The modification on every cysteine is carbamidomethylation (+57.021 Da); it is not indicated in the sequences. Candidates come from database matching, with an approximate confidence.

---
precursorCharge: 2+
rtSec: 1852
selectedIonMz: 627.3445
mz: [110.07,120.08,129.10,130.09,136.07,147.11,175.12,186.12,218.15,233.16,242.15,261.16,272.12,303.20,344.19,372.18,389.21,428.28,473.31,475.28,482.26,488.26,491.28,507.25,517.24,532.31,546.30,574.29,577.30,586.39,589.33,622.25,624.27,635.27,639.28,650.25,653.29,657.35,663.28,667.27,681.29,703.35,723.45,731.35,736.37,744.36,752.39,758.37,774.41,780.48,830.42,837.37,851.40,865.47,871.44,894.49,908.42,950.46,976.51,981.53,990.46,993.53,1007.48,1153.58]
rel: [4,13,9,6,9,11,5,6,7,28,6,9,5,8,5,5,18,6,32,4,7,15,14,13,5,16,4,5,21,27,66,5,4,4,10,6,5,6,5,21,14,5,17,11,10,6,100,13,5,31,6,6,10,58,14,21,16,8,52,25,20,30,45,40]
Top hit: FIQLYGGSGLAK
How sure: confident, 99%
Modifications: none
Share of listed intensity explained: 45%
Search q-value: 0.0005
Measured neutral mass: 1252.674 Da
Residues whose order the peaks leave open: F1-I2, S8-L10
Annotation: imm(F) (120.08), y1-H2O (129.10), y1-NH3 (130.09), imm(Y) (136.07), y1 (147.11), y2 (218.15), a2 (233.16), int IQ (242.15), b2 (261.16), b3-NH3 (372.18), b3 (389.21), y5 (475.28), y10-H2O++ (488.26), y6 (532.31), y7 (589.33), y8 (752.39), y9 (865.47), y10-NH3 (976.51), y10 (993.53)

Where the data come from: Sampled organism(s): Polytomella sp. SAG 198.80. The protease here was trypsin. The experiment used Q Exactive HF as its mass spectrometer.